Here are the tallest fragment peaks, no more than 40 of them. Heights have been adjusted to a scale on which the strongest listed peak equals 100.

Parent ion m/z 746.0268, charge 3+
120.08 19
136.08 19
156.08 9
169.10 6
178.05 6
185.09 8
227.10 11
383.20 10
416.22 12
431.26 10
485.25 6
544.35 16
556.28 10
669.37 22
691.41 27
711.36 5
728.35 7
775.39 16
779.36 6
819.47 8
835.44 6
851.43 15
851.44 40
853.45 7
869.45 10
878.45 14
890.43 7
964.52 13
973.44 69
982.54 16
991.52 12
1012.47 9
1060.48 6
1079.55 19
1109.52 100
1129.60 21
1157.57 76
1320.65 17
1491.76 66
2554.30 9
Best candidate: SFAHLLPSPEPSPEGSYVGQH [90%]
Theoretical neutral mass: 2235.0596 Da
Error: -0.5 ppm
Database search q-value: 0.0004
Protein match: Isoform 2 of Ribonucleoprotein PTB-binding 1 (RAVER1, Q8IY67-2)
Order taken from the database: S1-L5, P7-S8, P9-E10, P13-Q20
Ions assigned:
973.44 → y9
669.37 → b6
1079.55 → b10
136.08 → imm. Y
120.08 → imm. F
556.28 → b5
156.08 → y1
853.45 → b8
1060.48 → y10
835.44 → b8-H2O

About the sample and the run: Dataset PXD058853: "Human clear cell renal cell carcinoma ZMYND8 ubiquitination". The sample originates from Homo sapiens. Sample conditions: strain: HEK293T; material: cell lysate immunoprecipitate; genotype: overexpression of tagged ZMYND8, ubiquitin and SPOP. Digested with trypsin. What were the spectra measured on? LTQ Orbitrap Elite. Fragments with a clear isotope pattern were recalculated as singly charged ions.